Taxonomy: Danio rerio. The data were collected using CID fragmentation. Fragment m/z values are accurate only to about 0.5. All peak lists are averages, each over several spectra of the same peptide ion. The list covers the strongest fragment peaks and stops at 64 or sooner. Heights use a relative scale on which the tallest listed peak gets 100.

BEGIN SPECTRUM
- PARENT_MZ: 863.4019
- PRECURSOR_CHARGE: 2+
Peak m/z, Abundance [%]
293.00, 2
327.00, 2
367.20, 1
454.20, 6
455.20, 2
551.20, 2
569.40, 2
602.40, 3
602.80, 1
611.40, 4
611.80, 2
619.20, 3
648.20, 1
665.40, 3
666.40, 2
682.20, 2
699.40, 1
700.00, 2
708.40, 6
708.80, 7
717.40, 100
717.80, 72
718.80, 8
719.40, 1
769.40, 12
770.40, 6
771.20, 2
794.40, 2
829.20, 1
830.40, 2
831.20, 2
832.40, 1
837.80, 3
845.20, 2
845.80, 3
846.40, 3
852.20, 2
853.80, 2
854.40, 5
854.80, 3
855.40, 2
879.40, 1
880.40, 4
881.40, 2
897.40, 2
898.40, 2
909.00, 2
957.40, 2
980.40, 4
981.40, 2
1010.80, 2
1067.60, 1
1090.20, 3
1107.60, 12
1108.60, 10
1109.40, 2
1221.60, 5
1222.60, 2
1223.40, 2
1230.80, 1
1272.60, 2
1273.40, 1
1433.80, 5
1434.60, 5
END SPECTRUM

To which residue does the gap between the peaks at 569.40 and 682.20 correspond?
Gap: 112.80 | Match: leucine or isoleucine (L/I) | Residue mass: 113.08

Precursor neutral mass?
The calculation (m/z − 1.00728) × 2 returns 1724.789 Da.

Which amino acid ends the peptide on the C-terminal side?
Lysine (K)

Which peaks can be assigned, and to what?
717.40 -> y13^2+, 1107.60 -> y10, 769.40 -> y7, 1108.60 -> y10 13C, 770.40 -> y7 13C, 454.20 -> y4, 708.40 -> y13-H2O^2+, 1433.80 -> y13, 1221.60 -> y11, 854.40 -> precursor-H2O^2+, 611.40 -> y11^2+, 880.40 -> y8-NH3, 665.40 -> y6-NH3, 619.20 -> b5, 897.40 -> y8, 957.40 -> b8, 1272.60 -> b11, 1222.60 -> y11 13C, 569.40 -> y5, 682.20 -> y6, 881.40 -> y8-NH3 13C, 551.20 -> y5-H2O, 455.20 -> y4 13C, 898.40 -> y8 13C, 367.20 -> y3, 1273.40 -> b11 13C

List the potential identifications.
YEPDNPIQSLDSYGK (confidence 0.99)